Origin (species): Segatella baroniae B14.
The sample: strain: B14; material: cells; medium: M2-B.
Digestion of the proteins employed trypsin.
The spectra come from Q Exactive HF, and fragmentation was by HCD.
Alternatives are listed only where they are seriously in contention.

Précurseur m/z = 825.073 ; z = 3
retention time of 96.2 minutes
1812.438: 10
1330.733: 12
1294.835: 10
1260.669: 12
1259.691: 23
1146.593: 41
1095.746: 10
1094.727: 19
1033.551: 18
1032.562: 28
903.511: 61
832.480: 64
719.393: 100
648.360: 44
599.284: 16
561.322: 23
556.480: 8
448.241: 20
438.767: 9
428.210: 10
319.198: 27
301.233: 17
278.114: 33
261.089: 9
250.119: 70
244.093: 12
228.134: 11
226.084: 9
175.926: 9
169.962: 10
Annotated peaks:
* 319.198 = y3 +TAK
* 448.241 = y4 +E
* 561.322 = y5 +L
* 648.360 = y6 +S
* 719.393 = y7 +A
* 832.480 = y8 +I
* 903.511 = y9 +A
* 1032.562 = y10 +E
* 1146.593 = y11 +N
* 1259.691 = y12 +L
* 1330.733 = y13 +A
* 278.114 = b2 +NY
* 261.089 = b2-17
* 250.119 = a2
* 226.084 = int(NE-18)
* 228.134 = int(LN)
* 244.093 = int(NE)
Best candidate: NYSGYETLNTALNEAIASLETAK - 0.99
Chemical formula: C107H169N27O40; Share of listed intensity explained: 79%; Bond coverage: 12 of 22; Species: Segatella baroniae; Measured neutral mass: 2472.197 Da; Residues whose order the peaks leave open: N1-Y2, S3-T10, T21-K23